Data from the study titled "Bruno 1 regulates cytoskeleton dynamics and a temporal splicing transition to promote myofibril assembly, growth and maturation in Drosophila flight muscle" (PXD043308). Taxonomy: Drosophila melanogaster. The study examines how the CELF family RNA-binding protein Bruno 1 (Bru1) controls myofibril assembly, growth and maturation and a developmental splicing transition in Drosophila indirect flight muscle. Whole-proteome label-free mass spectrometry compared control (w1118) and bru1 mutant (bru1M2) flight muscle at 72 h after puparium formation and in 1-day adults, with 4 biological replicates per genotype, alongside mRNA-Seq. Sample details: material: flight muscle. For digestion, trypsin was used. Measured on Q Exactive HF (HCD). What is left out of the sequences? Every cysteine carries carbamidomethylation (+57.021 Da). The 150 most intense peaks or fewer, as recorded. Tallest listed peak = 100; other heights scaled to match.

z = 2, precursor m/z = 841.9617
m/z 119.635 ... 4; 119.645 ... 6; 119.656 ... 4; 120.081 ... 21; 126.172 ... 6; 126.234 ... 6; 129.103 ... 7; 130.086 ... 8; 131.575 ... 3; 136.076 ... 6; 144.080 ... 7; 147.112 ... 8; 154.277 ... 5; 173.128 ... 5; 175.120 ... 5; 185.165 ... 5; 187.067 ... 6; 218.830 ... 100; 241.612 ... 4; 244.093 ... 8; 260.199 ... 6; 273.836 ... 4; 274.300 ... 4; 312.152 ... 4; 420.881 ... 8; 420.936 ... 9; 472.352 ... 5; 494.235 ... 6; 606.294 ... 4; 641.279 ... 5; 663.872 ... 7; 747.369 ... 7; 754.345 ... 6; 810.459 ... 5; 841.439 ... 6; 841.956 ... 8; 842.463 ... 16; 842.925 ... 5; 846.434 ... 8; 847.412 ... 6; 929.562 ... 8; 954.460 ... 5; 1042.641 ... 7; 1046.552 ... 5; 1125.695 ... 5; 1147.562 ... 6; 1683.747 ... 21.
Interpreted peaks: 129.103 = y1-H2O+, 130.086 = y1-NH3+, 147.112 = y1+, 244.093 = b3+, 260.199 = y2+, 472.352 = y4+, 494.235 = b5+, 606.294 = b12++, 641.279 = b6+, 663.872 = y12++, 754.345 = b7+, 841.956 = prec++, 929.562 = y9+, 1042.641 = y10+
Proposed sequence: DGALHM[Oxidation]IGTLADVLLK (confidence 99%)
PTMs: oxidation on M6; Theoretical neutral mass: 1681.9073 Da; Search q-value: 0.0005; Protein's organism: Drosophila melanogaster